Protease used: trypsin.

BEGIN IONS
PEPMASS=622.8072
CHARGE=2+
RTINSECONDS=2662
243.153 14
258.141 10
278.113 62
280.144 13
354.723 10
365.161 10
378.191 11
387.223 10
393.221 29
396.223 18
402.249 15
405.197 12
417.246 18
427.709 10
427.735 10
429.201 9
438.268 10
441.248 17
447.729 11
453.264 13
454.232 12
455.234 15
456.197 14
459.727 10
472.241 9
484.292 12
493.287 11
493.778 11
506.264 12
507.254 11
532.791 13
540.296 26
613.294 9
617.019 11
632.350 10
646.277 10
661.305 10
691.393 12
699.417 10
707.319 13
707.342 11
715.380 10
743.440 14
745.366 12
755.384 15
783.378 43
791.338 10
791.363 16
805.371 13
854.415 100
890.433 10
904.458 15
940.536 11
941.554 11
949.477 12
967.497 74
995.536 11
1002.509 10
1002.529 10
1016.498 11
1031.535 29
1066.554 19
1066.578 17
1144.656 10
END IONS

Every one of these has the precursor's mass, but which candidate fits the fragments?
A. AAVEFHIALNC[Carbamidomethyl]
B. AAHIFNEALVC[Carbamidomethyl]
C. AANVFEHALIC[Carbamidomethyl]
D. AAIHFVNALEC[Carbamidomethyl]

Which one? B, AAHIFNEALVC[Carbamidomethyl]. Compare the matched b and y ions: 1 for A, 9 for B, 1 for C and 3 for D.

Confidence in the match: near certain, 99%
What each peak is:
854.415	b8+
967.497	b9+
278.113	y2+
783.378	b7+
393.221	b4+
540.296	b5+
1066.578	b10+
755.384	a7+
280.144	b3+
949.477	b9-H2O+
427.709	b8++